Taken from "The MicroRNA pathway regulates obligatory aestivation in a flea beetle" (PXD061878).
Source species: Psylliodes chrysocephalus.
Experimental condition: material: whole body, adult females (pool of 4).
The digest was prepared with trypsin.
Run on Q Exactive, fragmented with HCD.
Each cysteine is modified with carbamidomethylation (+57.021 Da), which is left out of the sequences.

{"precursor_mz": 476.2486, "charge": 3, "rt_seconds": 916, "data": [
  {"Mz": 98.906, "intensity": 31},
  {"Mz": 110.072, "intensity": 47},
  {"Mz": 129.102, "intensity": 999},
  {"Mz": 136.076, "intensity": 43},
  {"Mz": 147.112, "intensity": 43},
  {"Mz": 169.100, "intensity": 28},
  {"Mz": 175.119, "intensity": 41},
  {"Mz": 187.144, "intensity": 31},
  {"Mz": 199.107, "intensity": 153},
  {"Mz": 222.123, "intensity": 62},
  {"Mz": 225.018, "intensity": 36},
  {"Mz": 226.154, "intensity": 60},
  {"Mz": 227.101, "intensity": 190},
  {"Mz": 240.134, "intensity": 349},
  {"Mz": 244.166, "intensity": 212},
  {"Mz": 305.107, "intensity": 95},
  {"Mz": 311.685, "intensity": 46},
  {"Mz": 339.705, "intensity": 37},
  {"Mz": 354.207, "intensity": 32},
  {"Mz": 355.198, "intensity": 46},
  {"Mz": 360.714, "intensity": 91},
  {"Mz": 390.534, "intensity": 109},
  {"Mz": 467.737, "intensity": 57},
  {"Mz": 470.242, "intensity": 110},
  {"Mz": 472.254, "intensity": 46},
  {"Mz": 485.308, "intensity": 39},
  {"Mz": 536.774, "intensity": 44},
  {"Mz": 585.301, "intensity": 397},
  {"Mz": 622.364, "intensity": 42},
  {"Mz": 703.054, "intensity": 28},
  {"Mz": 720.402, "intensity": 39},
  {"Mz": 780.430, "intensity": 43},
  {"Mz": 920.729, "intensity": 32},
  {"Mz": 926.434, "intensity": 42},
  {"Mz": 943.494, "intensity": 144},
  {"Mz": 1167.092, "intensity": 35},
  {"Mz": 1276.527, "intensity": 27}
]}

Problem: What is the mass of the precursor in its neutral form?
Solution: In daltons, 1425.724, from (m/z − 1.00728) × 3.

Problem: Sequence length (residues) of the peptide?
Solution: 12 amino acid residues.

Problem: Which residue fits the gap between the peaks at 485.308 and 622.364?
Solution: A gap of 137.056 fits histidine (H), residue mass 137.059.

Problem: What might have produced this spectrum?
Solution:
1. EKPEYASHIQPK [99%]

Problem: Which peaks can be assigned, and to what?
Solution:
  147.112 y1
  244.166 y2
  485.308 y4
  622.364 y5
  311.685 y5^2
  780.430 y7
  943.494 y8
  472.254 y8^2
  536.774 y9^2
  585.301 y10^2
  390.534 y10^3
  355.198 b3
  129.102 y1-H2O
  226.154 y2-H2O
  240.134 b2-H2O
  169.100 b3-H2O^2
  470.242 prec-H2O^3
  199.107 int PE-CO
  227.101 int PE
  110.072 imm H
  136.076 imm Y